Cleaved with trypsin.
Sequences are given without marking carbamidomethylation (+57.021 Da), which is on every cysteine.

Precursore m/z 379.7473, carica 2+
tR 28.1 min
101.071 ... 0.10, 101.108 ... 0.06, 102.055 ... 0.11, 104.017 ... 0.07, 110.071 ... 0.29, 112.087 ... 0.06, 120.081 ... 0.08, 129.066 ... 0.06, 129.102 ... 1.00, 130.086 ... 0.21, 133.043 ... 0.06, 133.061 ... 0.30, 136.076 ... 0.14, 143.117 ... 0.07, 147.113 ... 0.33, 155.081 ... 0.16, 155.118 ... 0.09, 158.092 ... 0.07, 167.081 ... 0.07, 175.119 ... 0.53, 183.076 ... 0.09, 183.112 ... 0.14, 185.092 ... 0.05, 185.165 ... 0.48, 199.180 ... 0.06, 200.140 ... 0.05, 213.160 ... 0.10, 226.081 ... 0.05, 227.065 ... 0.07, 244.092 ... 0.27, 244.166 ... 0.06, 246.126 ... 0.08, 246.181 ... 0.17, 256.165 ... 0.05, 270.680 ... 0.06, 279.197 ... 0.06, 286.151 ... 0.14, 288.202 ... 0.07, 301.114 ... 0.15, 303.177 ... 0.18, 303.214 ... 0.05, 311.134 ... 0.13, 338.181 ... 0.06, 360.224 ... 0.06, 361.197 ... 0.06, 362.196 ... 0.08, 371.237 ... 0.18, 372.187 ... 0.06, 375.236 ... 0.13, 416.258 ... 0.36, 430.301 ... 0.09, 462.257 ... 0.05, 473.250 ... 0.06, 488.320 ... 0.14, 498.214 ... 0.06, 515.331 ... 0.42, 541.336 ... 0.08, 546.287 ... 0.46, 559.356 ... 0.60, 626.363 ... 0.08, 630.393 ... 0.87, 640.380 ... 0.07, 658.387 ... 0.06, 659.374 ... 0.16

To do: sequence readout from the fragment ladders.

Charge 2+ and m/z 379.7473 put the neutral mass of the precursor at 757.480 Da.

Stepping through the y ions from the C-terminus, beginning from water plus a proton (19.018):
y1 175.119: +156.101 = R
y3 375.236: +200.117 = a gap consistent with L/I + S, or T + V
y4 488.320: +113.084 = L/I
y5 559.356: +71.036 = A
y6 630.393: +71.037 = A
Interval from the last y ion to the full peptide (MH+): 128.09 = K

Together the steps give KAAL<gap 200.117>R, with each open stretch written as its mass. Mass does not tell L from I, so L stands for either.

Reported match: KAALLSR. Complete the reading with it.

The gap of 200.117 is LS, calculated 200.116.
Peptide mass: 757.481 Da (calculated).

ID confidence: 98%
Fragment assignments: a1 (101.108), immonium R-NH3 (112.087), y1-NH3 (158.092), y1 (175.119), b2-NH3 (183.112), b2 (200.140), int AAL (256.165), parent-NH3^2+ (371.237), y3 (375.236), y4 (488.320), y5 (559.356), y6 (630.393)